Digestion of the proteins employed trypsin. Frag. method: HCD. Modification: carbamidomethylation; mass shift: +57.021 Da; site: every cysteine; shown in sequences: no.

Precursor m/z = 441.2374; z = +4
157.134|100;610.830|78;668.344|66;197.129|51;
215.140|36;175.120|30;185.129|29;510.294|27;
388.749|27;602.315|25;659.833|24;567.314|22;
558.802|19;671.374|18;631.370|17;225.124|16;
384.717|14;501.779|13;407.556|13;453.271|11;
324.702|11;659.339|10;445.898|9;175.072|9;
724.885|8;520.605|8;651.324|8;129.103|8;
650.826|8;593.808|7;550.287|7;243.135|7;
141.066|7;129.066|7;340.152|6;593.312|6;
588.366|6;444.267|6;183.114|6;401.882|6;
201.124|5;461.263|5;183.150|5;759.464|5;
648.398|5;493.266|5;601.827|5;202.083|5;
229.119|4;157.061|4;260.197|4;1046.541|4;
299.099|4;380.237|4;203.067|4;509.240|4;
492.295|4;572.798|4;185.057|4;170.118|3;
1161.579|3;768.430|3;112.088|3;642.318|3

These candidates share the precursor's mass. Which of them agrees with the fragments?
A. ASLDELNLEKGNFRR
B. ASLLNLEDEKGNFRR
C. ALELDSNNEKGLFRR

C, that is, ALELDSNNEKGLFRR. Matching b and y ions: 3 for A, 1 for B and 13 for C.

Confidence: almost certain, 99%
Assignments:
ion	m/z
a2	157.134
y10(2+)	610.830
y11(2+)	668.344
int LE-28	215.140
y1	175.120
b2	185.129
y8(2+)	510.294
y6(2+)	388.749
y10-17(2+)	602.315
y11-17(2+)	659.833
y9(2+)	567.314
y9-17(2+)	558.802
y5-17	631.370
int LE-18	225.124
y8-17(2+)	501.779
y10(3+)	407.556
y7(2+)	453.271
y5(2+)	324.702
y11-18(2+)	659.339
y11(3+)	445.898
int DS-28	175.072
y12(2+)	724.885
int LE	243.135
y7-18(2+)	444.267
int LD-28	201.124
y3-17	461.263
y6-17	759.464
y5	648.398
y10-18(2+)	601.827
int SN	202.083
int LD	229.119
y6-17(2+)	380.237
int DS	203.067
int DS-18	185.057
immonium R-17	112.088